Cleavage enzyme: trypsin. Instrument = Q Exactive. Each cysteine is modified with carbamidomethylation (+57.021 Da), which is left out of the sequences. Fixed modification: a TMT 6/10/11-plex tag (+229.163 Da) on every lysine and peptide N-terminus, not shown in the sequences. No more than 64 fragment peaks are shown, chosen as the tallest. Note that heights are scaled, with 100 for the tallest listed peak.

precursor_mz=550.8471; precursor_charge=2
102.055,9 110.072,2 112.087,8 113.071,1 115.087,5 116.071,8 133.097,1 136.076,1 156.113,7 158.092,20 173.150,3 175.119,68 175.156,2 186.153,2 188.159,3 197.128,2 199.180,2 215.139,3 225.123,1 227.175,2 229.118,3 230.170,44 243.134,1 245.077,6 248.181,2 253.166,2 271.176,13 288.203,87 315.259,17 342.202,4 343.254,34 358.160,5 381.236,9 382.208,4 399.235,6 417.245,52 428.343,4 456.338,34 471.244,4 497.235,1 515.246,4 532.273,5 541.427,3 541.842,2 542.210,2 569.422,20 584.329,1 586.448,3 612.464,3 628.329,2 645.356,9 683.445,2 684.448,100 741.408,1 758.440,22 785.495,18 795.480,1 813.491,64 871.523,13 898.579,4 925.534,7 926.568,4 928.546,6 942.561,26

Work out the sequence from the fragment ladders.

The 2+ precursor at m/z 550.8471 corresponds to a neutral mass of 1099.680 Da.

Starting from water plus a proton (19.018), the y series reads from the C-terminus:
y1 175.119: +156.101 = R
y2 288.203: +113.084 = L/I
y3 417.245: +129.042 = E
y4 532.273: +115.028 = D
y5 645.356: +113.083 = L/I
y6 758.440: +113.084 = L/I
Final y -> MH+: 342.25 = L/I with the terminal +229.16

b ladder from the N-terminus, baseline proton = 1.007:
b1 343.254: +342.247 = L/I with the terminal +229.16
b2 456.338: +113.084 = L/I
b3 569.422: +113.084 = L/I
b4 684.448: +115.026 = D
b5 813.491: +129.043 = E
b6 926.568: +113.077 = L/I
Last b -> MH+ - H2O (whole peptide): 156.11 = R

matched_peptide = LLLDELR; calculated_mass = 1099.680 Da. These steps cannot tell L from I.

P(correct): 95%
Next best: IIIDELR 5%
Fragment annotation under the best match: 684.45 b4 | 288.20 y2 | 175.12 y1 | 813.49 b5 | 417.25 y3 | 230.17 cleaved tag | 343.25 b1 | 456.34 b2 | 758.44 y6 | 158.09 y1-17 | 569.42 b3 | 785.50 a5 | 315.26 a1 | 271.18 y2-17 | 645.36 y5 | 102.06 Imm-E | 112.09 Imm-R-17 | 245.08 internal DE | 399.24 y3-18 | 358.16 internal LDE | 532.27 y4 | 926.57 b6 | 471.24 internal LLDE | 428.34 a2 | 342.20 internal LLD | 515.25 y4-17 | 898.58 a6 | 215.14 internal EL-28 | 229.12 internal LD | 541.43 a3 | 227.18 internal LL | 541.84 parent-18^2+ | 199.18 internal LL-28 | 628.33 y5-17 | 243.13 internal EL | 225.12 internal EL-18 | 741.41 y6-17 | 795.48 b5-18